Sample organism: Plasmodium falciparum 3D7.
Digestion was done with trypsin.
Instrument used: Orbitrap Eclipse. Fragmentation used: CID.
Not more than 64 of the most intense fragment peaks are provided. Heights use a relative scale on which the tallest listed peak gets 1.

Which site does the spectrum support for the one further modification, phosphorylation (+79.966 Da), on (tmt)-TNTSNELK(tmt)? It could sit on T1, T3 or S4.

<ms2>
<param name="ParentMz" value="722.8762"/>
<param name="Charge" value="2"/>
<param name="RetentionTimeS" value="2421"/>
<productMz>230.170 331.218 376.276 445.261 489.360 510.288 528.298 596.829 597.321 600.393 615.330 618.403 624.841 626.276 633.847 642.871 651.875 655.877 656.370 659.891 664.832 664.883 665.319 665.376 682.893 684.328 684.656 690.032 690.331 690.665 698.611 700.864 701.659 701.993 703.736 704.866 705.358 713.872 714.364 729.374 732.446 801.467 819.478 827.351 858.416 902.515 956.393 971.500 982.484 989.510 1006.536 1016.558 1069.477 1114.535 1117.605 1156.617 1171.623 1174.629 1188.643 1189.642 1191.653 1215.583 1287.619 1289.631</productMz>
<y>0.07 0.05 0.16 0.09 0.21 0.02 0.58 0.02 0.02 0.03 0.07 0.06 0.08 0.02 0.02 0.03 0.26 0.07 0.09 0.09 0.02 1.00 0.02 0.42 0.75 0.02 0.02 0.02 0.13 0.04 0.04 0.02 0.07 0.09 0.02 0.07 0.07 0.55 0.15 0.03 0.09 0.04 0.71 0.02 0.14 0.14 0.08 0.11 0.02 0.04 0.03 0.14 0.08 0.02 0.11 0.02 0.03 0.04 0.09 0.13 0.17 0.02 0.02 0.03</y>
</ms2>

So it is T3: (tmt)-TNT(ph)SNELK(tmt). The ions b3 at 626.276 and y5 at 819.478 fit T3 and not S4. b1 at 331.218, b2 at 445.261 and y7 at 1114.535: consistent with T3, not with T1.

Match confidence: 99%
Fragment matches: [(819.478, "y5"), (528.298, "b3-H3PO4"), (713.872, "precursor-H2O++"), (489.360, "y2"), (376.276, "y1"), (714.364, "precursor-NH3++"), (902.515, "y6-H3PO4"), (858.416, "b6-H3PO4"), (1016.558, "y7-H3PO4"), (971.500, "b7-H3PO4"), (445.261, "b2"), (732.446, "y4"), (1069.477, "b7"), (956.393, "b6"), (230.170, "intact tag"), (615.330, "b4-H3PO4"), (618.403, "y3"), (331.218, "b1"), (801.467, "y5-H2O"), (729.374, "b5-H3PO4"), (600.393, "y3-H2O"), (982.484, "y6-H2O"), (626.276, "b3"), (827.351, "b5"), (1114.535, "y7")]